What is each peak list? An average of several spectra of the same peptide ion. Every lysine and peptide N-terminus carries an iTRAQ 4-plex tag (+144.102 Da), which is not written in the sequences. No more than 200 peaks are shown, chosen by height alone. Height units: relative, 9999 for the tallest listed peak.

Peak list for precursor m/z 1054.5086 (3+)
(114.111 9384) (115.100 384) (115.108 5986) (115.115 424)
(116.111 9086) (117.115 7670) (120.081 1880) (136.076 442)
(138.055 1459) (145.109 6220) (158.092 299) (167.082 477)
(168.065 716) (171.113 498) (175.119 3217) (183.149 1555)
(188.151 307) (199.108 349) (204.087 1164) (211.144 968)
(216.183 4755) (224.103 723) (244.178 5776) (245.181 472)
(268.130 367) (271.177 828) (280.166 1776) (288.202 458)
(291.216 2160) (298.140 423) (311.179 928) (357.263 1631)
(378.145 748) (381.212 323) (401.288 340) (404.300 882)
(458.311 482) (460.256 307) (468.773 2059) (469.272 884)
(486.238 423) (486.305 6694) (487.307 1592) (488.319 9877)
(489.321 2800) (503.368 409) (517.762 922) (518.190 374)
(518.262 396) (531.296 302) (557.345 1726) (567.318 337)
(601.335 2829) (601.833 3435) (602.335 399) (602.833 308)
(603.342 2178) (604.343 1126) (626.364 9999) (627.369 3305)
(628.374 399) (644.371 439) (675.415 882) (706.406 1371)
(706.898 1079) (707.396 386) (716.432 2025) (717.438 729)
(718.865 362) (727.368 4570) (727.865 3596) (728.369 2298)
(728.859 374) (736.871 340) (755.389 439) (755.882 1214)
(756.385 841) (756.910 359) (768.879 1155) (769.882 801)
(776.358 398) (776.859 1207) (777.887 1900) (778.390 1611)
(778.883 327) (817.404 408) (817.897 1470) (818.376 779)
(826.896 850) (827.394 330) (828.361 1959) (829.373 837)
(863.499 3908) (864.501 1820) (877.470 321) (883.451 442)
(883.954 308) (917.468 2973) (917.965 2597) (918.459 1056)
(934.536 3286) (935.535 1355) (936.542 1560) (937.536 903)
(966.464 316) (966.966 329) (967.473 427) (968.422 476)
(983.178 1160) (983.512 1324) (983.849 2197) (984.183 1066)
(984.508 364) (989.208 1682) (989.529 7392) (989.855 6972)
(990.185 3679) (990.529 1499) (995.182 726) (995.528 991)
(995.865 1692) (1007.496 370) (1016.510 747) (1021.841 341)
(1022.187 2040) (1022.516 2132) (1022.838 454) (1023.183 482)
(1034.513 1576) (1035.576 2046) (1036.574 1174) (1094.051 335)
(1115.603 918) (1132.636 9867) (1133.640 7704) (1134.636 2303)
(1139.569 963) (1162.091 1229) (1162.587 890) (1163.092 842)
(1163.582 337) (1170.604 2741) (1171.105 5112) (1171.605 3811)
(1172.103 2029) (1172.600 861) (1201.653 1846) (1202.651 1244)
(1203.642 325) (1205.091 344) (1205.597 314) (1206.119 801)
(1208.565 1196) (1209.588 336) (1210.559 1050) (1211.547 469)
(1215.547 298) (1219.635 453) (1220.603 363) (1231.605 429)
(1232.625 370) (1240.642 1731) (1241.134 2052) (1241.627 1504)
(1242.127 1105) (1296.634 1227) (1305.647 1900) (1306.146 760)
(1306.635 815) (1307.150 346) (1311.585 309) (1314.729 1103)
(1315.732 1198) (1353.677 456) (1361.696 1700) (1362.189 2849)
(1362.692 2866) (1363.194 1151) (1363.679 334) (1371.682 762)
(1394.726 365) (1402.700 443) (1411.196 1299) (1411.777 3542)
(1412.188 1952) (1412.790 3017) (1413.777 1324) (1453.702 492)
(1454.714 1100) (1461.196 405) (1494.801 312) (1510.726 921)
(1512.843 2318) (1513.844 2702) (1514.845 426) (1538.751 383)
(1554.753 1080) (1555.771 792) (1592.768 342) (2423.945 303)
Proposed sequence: VLEAS[Phospho]PGRPSSMDTPLS[Phospho]PTAFIDSILR (99%)
PTMs: phosphorylation on S5 and phosphorylation on S17 | Elemental formula: C129[13C]3H219N34[15N]O48P2S | Monoisotopic mass: 3160.5039 Da | Matched intensity: 66% | Bond coverage: 18 of 26 | From protein: Heat shock factor protein 1 (Hsf1, P38532) | Position in protein: 310-336 | Stretches of unproven order: S5-R8, P9-S11, M12-D13, P15-S17
Peak labels: 114.11 -> reporter ion; 115.11 -> reporter ion; 115.12 -> reporter ion; 116.11 -> reporter ion; 117.12 -> reporter ion; 120.08 -> immonium F; 145.11 -> tag ion; 158.09 -> y1-NH3; 171.11 -> internal-TP-CO; 175.12 -> y1; 183.15 -> internal-PL-CO; 199.11 -> internal-TP; 211.14 -> internal-PL; 216.18 -> a1; 244.18 -> b1; 245.18 -> b1 13C; 271.18 -> y2-NH3; 288.20 -> y2; 311.18 -> internal-PGR; 357.26 -> b2; 378.15 -> internal-PLS[Phospho]; 401.29 -> y3; 458.31 -> a3; 468.77 -> b8-H3PO4(2+); 469.27 -> b8-H3PO4(2+) 13C; 486.31 -> b3; 487.31 -> b3 13C; 488.32 -> y4; 489.32 -> y4 13C; 517.76 -> b8(2+); 518.19 -> internal-PSSMD; 518.26 -> b8(2+) 13C; 557.35 -> b4; 601.34 -> y11-H3PO4(2+); 601.83 -> y11-H3PO4(2+) 13C; 602.34 -> y11-H3PO4(2+) 13C2; 602.83 -> y11-H3PO4(2+) 13C3; 603.34 -> y5; 604.34 -> y5 13C; 626.36 -> b5-H3PO4; 627.37 -> b5-H3PO4 13C; 628.37 -> b5-H3PO4 13C2; 706.41 -> y13-H3PO4(2+); 706.90 -> y13-H3PO4(2+) 13C; 707.40 -> y13-H3PO4(2+) 13C2; 716.43 -> y6; 717.44 -> y6 13C; 727.37 -> b13-H3PO4(2+); 727.87 -> b13-H3PO4(2+) 13C; 728.37 -> b13-H3PO4(2+) 13C2; 728.86 -> b13-H3PO4(2+) 13C3; 755.39 -> y13(2+); 756.91 -> y14-H3PO4(2+); 776.36 -> b13(2+); 777.89 -> b14-H3PO4(2+); 778.39 -> b14-H3PO4(2+) 13C; 778.88 -> b14-H3PO4(2+) 13C2; 818.38 -> b14-NH3(2+); 863.50 -> y7; 864.50 -> y7 13C; 934.54 -> y8; 935.54 -> y8 13C; 936.54 -> b8-H3PO4; 937.54 -> b8-H3PO4 13C; 966.46 -> b17-H3PO4(2+); 966.97 -> b17-H3PO4(2+) 13C; 967.47 -> b17-H3PO4(2+) 13C2; 1016.51 -> b8-H2O; 1021.84 -> parent-H3PO4(3+); 1034.51 -> b8; 1035.58 -> y9; 1036.57 -> y9 13C; 1115.60 -> y10-NH3; 1132.64 -> y10; 1133.64 -> y10 13C; 1134.64 -> y10 13C2; 1170.60 -> y22-H3PO4(2+); 1171.11 -> y22-H3PO4(2+) 13C; 1171.61 -> y22-H3PO4(2+) 13C2; 1172.10 -> y22-H3PO4(2+) 13C3; 1201.65 -> y11-H3PO4; 1202.65 -> y11-H3PO4 13C; 1203.64 -> y11-H3PO4 13C2; 1305.65 -> b11; 1306.64 -> b11 13C; 1314.73 -> y12-H3PO4; 1315.73 -> y12-H3PO4 13C; 1394.73 -> y12-H2O; 1411.78 -> y13-H3PO4; 1412.79 -> y13-H3PO4 13C; 1413.78 -> y13-H3PO4 13C2; 1453.70 -> b13-H3PO4; 1512.84 -> y14-H3PO4; 1513.84 -> y14-H3PO4 13C; 1514.85 -> y14-H3PO4 13C2; 1554.75 -> b14-H3PO4; 1555.77 -> b14-H3PO4 13C

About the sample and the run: This sample is of Mus musculus origin. Dissociation method: HCD.